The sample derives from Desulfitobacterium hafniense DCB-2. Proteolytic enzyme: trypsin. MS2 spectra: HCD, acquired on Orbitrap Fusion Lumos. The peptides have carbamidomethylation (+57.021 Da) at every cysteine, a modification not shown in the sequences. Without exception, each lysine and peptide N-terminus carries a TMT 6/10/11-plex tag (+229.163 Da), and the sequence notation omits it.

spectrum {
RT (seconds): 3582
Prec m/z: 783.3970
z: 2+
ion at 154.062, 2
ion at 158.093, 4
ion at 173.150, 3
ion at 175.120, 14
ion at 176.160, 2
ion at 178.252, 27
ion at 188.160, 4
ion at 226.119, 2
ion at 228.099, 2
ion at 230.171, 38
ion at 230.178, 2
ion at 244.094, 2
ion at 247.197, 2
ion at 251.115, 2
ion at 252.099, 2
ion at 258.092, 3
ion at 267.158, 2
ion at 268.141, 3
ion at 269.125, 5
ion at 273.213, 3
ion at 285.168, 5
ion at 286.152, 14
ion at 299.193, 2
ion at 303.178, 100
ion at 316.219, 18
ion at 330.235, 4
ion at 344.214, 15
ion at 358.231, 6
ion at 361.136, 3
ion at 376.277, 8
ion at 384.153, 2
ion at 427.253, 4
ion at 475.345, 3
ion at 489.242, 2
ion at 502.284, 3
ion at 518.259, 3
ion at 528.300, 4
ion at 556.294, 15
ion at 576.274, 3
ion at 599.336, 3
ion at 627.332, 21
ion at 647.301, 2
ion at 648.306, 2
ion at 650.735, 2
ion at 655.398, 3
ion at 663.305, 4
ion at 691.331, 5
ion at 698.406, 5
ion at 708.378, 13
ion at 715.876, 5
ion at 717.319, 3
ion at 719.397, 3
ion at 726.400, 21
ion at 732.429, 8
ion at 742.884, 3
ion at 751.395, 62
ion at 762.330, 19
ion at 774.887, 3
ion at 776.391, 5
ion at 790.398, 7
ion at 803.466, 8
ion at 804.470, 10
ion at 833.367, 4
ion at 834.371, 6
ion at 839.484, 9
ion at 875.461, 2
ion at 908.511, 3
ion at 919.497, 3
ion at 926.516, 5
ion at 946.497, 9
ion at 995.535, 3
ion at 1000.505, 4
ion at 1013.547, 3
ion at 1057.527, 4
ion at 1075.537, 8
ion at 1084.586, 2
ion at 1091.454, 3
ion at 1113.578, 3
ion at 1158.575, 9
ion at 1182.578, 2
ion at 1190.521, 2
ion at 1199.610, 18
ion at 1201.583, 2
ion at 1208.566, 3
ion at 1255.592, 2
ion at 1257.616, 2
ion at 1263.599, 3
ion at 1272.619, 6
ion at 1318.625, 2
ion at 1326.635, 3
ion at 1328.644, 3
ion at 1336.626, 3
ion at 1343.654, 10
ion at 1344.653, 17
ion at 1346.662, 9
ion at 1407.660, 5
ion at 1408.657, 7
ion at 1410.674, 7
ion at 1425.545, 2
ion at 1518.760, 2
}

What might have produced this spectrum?
NM[+15.9949]EAVLSSADQR
Probability: 0.99
Could also be: none close

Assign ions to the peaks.
158.093 = y1-NH3 | 175.120 = y1 | 230.171 = intact tag | 285.168 = y2-H2O | 286.152 = y2-NH3 | 303.178 = y2 | 316.219 = a1 | 344.214 = b1 | 361.136 = SSAD internal | 427.253 = b2-CH4SO | 489.242 = y4 | 556.294 = b3-CH4SO | 576.274 = y5 | 627.332 = b4-CH4SO | 663.305 = y6 | 691.331 = b4 | 726.400 = b5-CH4SO | 751.395 = precursor-CH4SO++ | 774.887 = precursor-NH3++ | 776.391 = y7 | 790.398 = b5 | 839.484 = b6-CH4SO | 875.461 = y8 | 926.516 = b7-CH4SO | 946.497 = y9 | 1013.547 = b8-CH4SO | 1057.527 = y10-H2O | 1075.537 = y10 | 1084.586 = b9-CH4SO | 1158.575 = y11-CH4SO | 1199.610 = b10-CH4SO

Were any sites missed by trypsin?
Count: 0.

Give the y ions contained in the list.
y1, y2, y4, y5, y6, y7, y8, y9 and y10.